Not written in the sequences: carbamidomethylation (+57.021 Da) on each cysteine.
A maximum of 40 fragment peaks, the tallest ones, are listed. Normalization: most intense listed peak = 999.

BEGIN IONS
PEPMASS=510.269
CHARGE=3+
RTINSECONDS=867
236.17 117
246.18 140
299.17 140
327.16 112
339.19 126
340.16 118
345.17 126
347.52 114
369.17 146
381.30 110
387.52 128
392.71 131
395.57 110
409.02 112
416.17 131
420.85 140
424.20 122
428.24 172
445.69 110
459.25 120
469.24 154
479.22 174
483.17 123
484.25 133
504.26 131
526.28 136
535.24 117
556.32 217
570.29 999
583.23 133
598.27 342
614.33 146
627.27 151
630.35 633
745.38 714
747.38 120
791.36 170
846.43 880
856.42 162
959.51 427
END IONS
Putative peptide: TKDPQLTDGQQAVK, probability 0.90
Chemical formula: C64H109N19O24; Theoretical neutral mass: 1527.7893 Da; Cleavages seen: 6 of 13; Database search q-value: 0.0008; Source protein: Complement C3-like (LOC113097363, A0A6P6PBH0); Measured neutral mass: 1527.785 Da; Order taken from the database: T1-D3, P4-Q5, G9-A12, V13-K14
Assignments: y2 at 246.18 | y6 at 630.35 | y7 at 745.38 | y8 at 846.43 | y9 at 959.51 | b3 at 345.17 | b5 at 570.29 | b7++ at 392.71 | parent-H2O+++ at 504.26 | int QAV at 299.17 | int KDPQ at 469.24

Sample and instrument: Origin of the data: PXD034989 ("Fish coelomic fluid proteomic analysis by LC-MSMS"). The proteins underwent trypsin digestion. Mass spectrometer used: timsTOF Pro.